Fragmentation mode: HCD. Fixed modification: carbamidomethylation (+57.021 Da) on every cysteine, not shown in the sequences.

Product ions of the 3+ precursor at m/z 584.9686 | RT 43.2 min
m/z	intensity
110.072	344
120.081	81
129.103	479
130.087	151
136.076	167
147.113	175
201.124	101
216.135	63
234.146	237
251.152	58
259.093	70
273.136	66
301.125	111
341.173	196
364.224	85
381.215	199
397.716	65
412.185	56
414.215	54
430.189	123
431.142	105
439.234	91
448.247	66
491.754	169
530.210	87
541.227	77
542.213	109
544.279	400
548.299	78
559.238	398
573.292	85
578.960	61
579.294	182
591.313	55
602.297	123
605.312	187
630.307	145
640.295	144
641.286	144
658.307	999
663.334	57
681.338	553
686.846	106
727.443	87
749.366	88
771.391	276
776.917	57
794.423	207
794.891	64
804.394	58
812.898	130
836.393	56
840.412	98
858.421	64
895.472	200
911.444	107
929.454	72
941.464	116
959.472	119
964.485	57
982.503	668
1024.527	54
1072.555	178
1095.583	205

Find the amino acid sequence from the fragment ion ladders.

Converting the precursor at m/z 584.9686 (3+) to neutral mass gives 1751.884 Da.

y fragments, read from the C-terminus, starting with one water and one proton (19.018):
y1 147.113: +128.095 = K
y2 234.146: +87.033 = S
y3 381.215: +147.069 = F
y4 544.279: +163.064 = Y
y5 681.338: +137.059 = H
y6 794.423: +113.085 = L/I
y7 895.472: +101.049 = T
y8 982.503: +87.031 = S
y9 1095.583: +113.080 = L/I
End of the y ladder to MH+: 657.31 = a gap of unknown composition

Beginning at a proton (1.007), read the b ions from the N-terminus:
b 559.238: +558.231 = a gap of unknown composition
b 658.307: +99.069 = V
b 771.391: +113.084 = L/I
b 858.421: +87.030 = S
b 959.472: +101.051 = T
b 1072.555: +113.083 = L/I

The steps fix <558.231>VLSTLHYFSK, where a mass stands for residues that they leave open. I and L are not distinguished.

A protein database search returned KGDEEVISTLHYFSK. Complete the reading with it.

The gap of 558.231 is KGDEE, calculated 558.229.
The whole peptide comes to 1751.873 Da, against 1751.884 measured.

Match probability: 0.99
Peak annotations: {"immonium H": 110.072, "immonium F": 120.081, "y1-H2O": 129.103, "y1-NH3": 130.087, "immonium Y": 136.076, "y1": 147.113, "int IS": 201.124, "y2-H2O": 216.135, "y2": 234.146, "int LH": 251.152, "int EE": 259.093, "y5++": 341.173, "y3": 381.215, "y6++": 397.716, "b4-H2O": 412.185, "int LHY": 414.215, "int GDEE": 431.142, "y7-H2O++": 439.234, "y8++": 491.754, "b5-H2O": 541.227, "b5-NH3": 542.213, "y4": 544.279, "y9++": 548.299, "b5": 559.238, "parent-H2O+++": 578.960, "parent-NH3+++": 579.294, "b11++": 605.312, "a6": 630.307, "b6-H2O": 640.295, "b6-NH3": 641.286, "b6": 658.307, "y5-H2O": 663.334, "y5": 681.338, "b12++": 686.846, "b7": 771.391, "y6": 794.423, "b14-H2O++": 794.891, "y14-NH3++": 804.394, "y14++": 812.898, "b8-H2O": 840.412, "b8": 858.421, "y7": 895.472, "b9-H2O": 941.464, "b9": 959.472, "y8-H2O": 964.485, "y8": 982.503, "b10": 1072.555, "y9": 1095.583}